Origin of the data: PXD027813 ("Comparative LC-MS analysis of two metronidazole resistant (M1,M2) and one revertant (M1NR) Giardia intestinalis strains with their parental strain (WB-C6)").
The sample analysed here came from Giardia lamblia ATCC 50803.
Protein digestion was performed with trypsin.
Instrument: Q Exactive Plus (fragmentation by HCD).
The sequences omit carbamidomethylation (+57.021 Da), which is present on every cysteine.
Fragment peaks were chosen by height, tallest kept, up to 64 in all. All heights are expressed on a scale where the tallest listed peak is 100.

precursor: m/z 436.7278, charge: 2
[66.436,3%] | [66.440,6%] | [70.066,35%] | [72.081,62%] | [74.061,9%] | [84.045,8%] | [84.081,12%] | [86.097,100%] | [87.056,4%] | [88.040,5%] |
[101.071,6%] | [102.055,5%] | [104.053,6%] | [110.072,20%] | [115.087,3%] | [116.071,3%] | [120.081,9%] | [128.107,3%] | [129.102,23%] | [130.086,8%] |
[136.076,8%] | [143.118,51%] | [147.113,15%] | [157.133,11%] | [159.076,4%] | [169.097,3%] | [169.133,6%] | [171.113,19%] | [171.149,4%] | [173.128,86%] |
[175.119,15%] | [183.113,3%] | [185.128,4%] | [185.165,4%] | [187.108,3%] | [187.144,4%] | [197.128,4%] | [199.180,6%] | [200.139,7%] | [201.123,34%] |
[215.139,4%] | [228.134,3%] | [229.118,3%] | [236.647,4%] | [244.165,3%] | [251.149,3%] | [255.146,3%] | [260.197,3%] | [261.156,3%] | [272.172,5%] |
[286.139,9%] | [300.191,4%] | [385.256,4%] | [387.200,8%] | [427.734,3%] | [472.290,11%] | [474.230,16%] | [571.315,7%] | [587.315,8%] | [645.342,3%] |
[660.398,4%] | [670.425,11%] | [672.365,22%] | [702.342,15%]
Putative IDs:
* GLDLSPDR (prob. 0.98)
PTMs: none | Elemental formula: C36H61N11O14 | Theoretical neutral mass: 871.4399 Da | Intensity explained: 36% | Source protein: Uncharacterized protein (GL50803_0016507, A8BA49) | Taxon: Giardia intestinalis | Neutral mass: 871.441 Da | Residues the ladder does not order: G1-L2, P6-D7
Peak assignments: P immonium at 70.066, L/I immonium at 86.097, D immonium at 88.040, a2 at 143.118, b2 at 171.113, y1 at 175.119, b3 at 286.139, y3 at 387.200, y4 at 474.230, y5 at 587.315, y6 at 702.342